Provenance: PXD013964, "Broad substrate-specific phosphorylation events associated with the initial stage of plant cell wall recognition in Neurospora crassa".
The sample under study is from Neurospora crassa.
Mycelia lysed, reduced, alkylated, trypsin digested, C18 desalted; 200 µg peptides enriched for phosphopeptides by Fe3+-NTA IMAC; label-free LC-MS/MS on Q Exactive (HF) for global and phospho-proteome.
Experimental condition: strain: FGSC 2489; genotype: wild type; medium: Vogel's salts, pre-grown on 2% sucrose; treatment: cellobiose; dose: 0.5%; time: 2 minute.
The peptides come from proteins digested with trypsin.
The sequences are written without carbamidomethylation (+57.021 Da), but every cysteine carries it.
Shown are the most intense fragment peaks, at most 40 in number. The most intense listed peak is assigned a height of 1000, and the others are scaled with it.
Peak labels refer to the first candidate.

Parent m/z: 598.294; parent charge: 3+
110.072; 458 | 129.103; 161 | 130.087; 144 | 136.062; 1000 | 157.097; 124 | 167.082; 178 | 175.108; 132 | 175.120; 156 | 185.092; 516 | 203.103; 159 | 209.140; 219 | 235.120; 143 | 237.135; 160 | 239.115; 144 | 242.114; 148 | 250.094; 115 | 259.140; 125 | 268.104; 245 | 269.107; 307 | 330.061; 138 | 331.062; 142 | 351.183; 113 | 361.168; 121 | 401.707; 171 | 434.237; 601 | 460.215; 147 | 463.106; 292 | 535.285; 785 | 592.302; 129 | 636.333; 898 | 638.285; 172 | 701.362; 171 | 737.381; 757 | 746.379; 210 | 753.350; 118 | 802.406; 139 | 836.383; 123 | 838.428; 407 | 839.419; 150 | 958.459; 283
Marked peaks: 175.120 = y1 | 434.237 = y4 | 535.285 = y5 | 636.333 = y6 | 737.381 = y7 | 838.428 = y8 | 753.350 = b8 | 259.140 = y2-NH3 | 175.108 = int. TT-CO | 185.092 = int. TT-H2O | 203.103 = int. TT | 235.120 = int. PH | 239.115 = int. HT | 110.072 = Imm-H
Possible sequences: {"TPHTGTTGTTTTTTGTTR": 0.90}
PTMs: none
Molecular formula: C71H121N23O31
Theoretical neutral mass: 1791.8599 Da
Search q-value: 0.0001
Source protein: MARVEL domain-containing protein (NCU09049, Q7S1V0)
Location: 9-26
Species: Neurospora crassa
Neutral mass: 1791.860 Da